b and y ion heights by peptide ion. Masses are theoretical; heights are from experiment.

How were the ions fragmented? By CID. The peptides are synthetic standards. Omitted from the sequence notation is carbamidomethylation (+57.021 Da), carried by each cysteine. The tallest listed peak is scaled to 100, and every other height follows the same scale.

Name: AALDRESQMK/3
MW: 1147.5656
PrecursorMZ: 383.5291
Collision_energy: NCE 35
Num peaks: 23
143.081 5 b2
147.113 1 y1
247.126 1 y4 2+
256.166 1 b3
264.150 1 b5 2+
278.153 1 y2
311.647 1 y5 2+
328.672 1 b6 2+
371.193 2 b4
372.188 1 b7 2+
389.697 1 y6 2+
406.212 1 y3
436.217 1 b8 2+
447.211 5 y7 2+
493.244 1 y4
501.737 2 b9 2+
503.753 100 y8 2+
527.294 1 b5
539.271 14 y9 2+
622.286 1 y5
656.336 1 b6
778.388 1 y6
871.427 1 b8

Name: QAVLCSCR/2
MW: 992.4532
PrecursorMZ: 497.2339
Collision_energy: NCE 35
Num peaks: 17
175.119 2 y1
200.103 7 b2
291.610 1 y4 2+
299.171 16 b3
335.150 8 y2
348.152 40 y5 2+
397.686 17 y6 2+
412.255 17 b4
422.182 70 y3
433.205 1 y7 2+
572.286 2 b5
582.212 100 y4
659.318 1 b6
695.296 57 y5
794.365 24 y6
819.349 1 b7
865.402 1 y7

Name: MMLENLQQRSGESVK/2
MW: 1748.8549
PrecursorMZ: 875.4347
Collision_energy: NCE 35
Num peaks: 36
246.181 1 y2
263.088 5 b2
333.213 20 y3
376.172 12 b3
445.738 2 y8 2+
462.256 4 y4
505.215 9 b4
519.277 11 y5
566.309 4 y10 2+
606.309 35 y6
616.300 7 b10 2+
619.258 9 b5
623.331 59 y11 2+
687.852 22 y12 2+
709.332 14 b12 2+
732.342 24 b6
744.394 100 y13 2+
752.848 16 b13 2+
762.410 47 y7
802.382 10 b14 2+
809.914 22 y14 2+
860.400 13 b7
890.469 29 y8
988.459 8 b8
1018.528 41 y9
1131.612 24 y10
1144.560 34 b9
1231.592 15 b10
1245.655 38 y11
1288.614 12 b11
1374.697 13 y12
1417.656 56 b12
1487.781 15 y13
1504.688 16 b13
1603.757 30 b14
1618.822 1 y14

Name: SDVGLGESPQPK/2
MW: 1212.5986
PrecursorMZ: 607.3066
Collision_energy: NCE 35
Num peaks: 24
203.066 1 b2
244.166 10 y2
302.135 6 b3
343.179 1 y6 2+
359.156 7 b4
372.224 1 y3
428.232 1 y8 2+
456.743 2 y9 2+
469.277 18 y4
472.240 42 b5
506.277 33 y10 2+
529.262 7 b6
556.309 35 y5
658.304 19 b7
685.352 15 y6
742.373 100 y7
745.336 12 b8
842.389 1 b9
855.457 11 y8
912.479 35 y9
970.448 19 b10
1011.547 2 y10
1067.500 1 b11
1126.574 1 y11

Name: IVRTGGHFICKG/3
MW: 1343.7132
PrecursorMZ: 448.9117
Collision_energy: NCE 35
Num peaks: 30
185.134 7 b3 2+
204.134 9 y2
213.160 2 b2
239.128 1 y4 2+
264.169 1 b5 2+
312.662 12 y5 2+
361.209 89 b7 2+
364.165 31 y3
369.261 4 b3
381.192 15 y6 2+
409.703 6 y7 2+
434.743 100 b8 2+
470.309 3 b4
477.249 58 y4
488.737 7 y9 2+
491.285 39 b9 2+
527.330 6 b5
566.788 19 y10 2+
571.300 52 b10 2+
584.352 32 b6
616.322 75 y11 2+
624.317 72 y5
635.348 18 b11 2+
721.410 27 b7
761.376 1 y6
818.398 1 y7
868.479 3 b8
875.419 1 y8
976.467 1 y9
981.563 3 b9

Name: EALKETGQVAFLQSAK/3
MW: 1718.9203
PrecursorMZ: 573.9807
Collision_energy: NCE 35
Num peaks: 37
201.087 7 b2
217.124 2 y4 2+
218.150 3 y2
273.666 3 y5 2+
286.158 3 b5 2+
305.182 17 y3
314.171 5 b3
347.200 21 y6 2+
365.193 1 b7 2+
382.719 11 y7 2+
429.222 10 b8 2+
432.253 14 y8 2+
433.241 34 y4
442.266 6 b4
478.756 34 b9 2+
496.282 6 y9 2+
514.275 47 b10 2+
524.793 10 y10 2+
546.325 70 y5
587.809 15 b11 2+
639.838 4 y12 2+
672.356 4 b6
693.393 100 y6
703.886 4 y13 2+
708.380 8 b13 2+
729.378 14 b7
751.896 10 b14 2+
760.428 43 y14 2+
764.430 61 y7
787.415 22 b15 2+
857.436 7 b8
863.499 16 y8
956.505 5 b9
991.557 1 y9
1027.542 4 b10
1048.579 2 y10
1174.610 1 b11

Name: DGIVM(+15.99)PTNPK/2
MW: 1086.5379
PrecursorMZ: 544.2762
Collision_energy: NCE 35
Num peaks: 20
173.056 1 b2
244.166 12 y2
286.140 40 b3
352.176 3 y6 2+
358.208 7 y3
385.208 24 b4
401.710 62 y7 2+
458.252 11 y8 2+
459.256 3 y4
486.763 5 y9 2+
532.244 51 b5
556.309 88 y5
629.296 1 b6
703.344 100 y6
730.344 6 b7
802.413 84 y7
844.387 16 b8
915.497 1 y8
941.440 2 b9
972.518 1 y9

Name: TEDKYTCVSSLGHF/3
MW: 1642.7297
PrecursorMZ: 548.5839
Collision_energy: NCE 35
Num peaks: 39
166.086 1 y1
180.587 1 y3 2+
231.098 14 b2
237.129 1 y4 2+
237.613 1 b4 2+
280.645 1 y5 2+
303.145 2 y2
319.145 1 b5 2+
324.161 7 y6 2+
346.124 3 b3
360.167 20 y3
369.669 1 b6 2+
373.695 4 y7 2+
449.684 30 b7 2+
453.711 24 y8 2+
473.251 15 y4
474.219 9 b4
499.218 20 b8 2+
504.234 4 y9 2+
560.283 29 y5
586.250 4 b10 2+
637.283 3 b5
642.792 6 b11 2+
647.315 90 y6
649.814 7 y11 2+
671.303 1 b12 2+
707.327 100 y12 2+
738.330 6 b6
739.833 7 b13 2+
746.383 17 y7
771.848 7 y13 2+
898.361 15 b7
906.414 2 y8
997.430 6 b8
1007.461 1 y9
1084.462 1 b9
1170.525 1 y10
1171.494 1 b10
1298.620 1 y11